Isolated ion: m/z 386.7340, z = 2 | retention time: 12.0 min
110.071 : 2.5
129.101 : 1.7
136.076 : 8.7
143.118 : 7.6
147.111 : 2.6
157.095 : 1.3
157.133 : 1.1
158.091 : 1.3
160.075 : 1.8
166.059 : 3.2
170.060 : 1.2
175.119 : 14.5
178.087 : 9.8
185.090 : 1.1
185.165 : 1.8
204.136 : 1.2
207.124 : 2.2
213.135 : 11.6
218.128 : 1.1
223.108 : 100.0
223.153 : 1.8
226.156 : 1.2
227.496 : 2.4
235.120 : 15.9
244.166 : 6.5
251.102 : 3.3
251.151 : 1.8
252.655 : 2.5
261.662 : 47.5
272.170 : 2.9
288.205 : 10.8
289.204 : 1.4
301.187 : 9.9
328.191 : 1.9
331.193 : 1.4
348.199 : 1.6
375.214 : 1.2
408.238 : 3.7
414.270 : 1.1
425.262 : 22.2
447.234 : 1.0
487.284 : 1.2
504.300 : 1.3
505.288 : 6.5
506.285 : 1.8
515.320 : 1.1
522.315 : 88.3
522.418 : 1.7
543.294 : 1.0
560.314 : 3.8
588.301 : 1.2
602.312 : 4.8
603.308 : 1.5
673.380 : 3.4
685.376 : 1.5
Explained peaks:
129.101: a2
147.111: y1
157.095: b2
204.136: y2
301.187: y3
328.191: y7-18^2+
414.270: y4
515.320: y5
673.380: y7
Sequence: VGTTLPGK (90%)
Elemental formula: C34H61N9O11 | Mass error: +5.7 ppm | Explained intensity: 6% | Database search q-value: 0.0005 | Neutral mass: 771.453 Da | Stretches of unproven order: none

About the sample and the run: The material is from Bos taurus. Conditions of this sample: strain: Holstein; material: rumen epithelium. Proteins were digested with trypsin. The measurements used Q Exactive HF as the mass spectrometer and HCD for fragmentation.